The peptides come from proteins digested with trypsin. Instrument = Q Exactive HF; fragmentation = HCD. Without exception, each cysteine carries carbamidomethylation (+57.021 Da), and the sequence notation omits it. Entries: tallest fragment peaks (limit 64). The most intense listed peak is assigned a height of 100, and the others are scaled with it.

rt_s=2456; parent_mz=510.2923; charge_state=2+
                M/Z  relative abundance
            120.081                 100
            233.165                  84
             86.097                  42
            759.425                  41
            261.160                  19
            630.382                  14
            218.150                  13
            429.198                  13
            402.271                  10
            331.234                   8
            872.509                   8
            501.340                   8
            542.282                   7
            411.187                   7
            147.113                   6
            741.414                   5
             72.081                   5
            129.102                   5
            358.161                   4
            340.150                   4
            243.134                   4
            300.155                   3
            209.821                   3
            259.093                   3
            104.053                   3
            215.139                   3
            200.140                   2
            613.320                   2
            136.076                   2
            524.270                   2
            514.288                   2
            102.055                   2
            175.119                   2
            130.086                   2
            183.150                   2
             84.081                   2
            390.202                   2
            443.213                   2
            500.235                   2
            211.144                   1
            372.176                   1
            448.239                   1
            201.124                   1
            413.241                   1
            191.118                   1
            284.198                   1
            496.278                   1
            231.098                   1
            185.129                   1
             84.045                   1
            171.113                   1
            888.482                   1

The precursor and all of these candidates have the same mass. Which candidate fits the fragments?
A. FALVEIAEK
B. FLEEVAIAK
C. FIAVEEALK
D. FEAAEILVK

It is B, FLEEVAIAK.

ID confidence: 99%
Fragment ions: 72.081 = imm V | 84.045 = imm E-H2O | 84.081 = imm K-NH3 | 86.097 = imm L/I | 102.055 = imm E | 120.081 = imm F | 129.102 = y1-H2O | 130.086 = y1-NH3 | 147.113 = y1 | 171.113 = internal VA | 185.129 = internal AI | 200.140 = y2-H2O | 201.124 = y2-NH3 | 215.139 = internal LE-CO | 218.150 = y2 | 231.098 = internal EE-CO | 233.165 = a2 | 243.134 = internal LE | 259.093 = internal EE | 261.160 = b2 | 284.198 = internal VAI | 300.155 = internal EVA | 331.234 = y3 | 340.150 = internal EEV-H2O | 358.161 = internal EEV | 372.176 = internal LEE | 390.202 = b3 | 402.271 = y4 | 413.241 = internal EVAI | 429.198 = internal EEVA | 501.340 = y5 | 630.382 = y6 | 741.414 = y7-H2O | 759.425 = y7 | 872.509 = y8